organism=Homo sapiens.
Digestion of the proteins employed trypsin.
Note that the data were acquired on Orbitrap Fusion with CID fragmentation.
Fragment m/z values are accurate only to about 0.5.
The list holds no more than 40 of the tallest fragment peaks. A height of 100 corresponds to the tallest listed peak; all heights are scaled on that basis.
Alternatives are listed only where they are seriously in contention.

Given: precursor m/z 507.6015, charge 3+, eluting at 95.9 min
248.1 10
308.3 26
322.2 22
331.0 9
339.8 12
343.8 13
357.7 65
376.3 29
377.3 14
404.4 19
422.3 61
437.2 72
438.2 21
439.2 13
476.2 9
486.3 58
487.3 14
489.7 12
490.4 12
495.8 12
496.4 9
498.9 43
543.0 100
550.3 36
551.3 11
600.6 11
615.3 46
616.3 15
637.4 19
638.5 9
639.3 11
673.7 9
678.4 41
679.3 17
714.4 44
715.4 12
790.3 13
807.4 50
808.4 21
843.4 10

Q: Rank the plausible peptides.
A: [+229.1629]-QQEVEQLDFR (secure, 99%)

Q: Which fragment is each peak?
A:
* 322.2 = y(2)
* 339.8 = y(5) 2+
* 404.4 = y(6) 2+
* 422.3 = b(5) 2+
* 437.2 = y(3)
* 438.2 = y(3) iso1
* 486.3 = b(2) or b(6) 2+
* 543.0 = b(7) 2+
* 550.3 = y(4)
* 551.3 = y(4) iso1
* 600.6 = b(8) 2+
* 615.3 = b(3)
* 616.3 = b(3) iso1
* 678.4 = y(5)
* 679.3 = y(5) iso1
* 714.4 = b(4)
* 715.4 = b(4) iso1
* 807.4 = y(6)
* 808.4 = y(6) iso1
* 843.4 = b(5)

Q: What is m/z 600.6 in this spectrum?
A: The peak at m/z 600.6 belongs to b(8) 2+, i.e. the first 8 residues (QQEVEQLD), charge 2+.

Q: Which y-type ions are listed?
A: y2, y3, y4, y5 and y6.

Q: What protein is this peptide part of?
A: Myosin light chain kinase, smooth muscle (MYLK, Q15746), residues 889 to 898.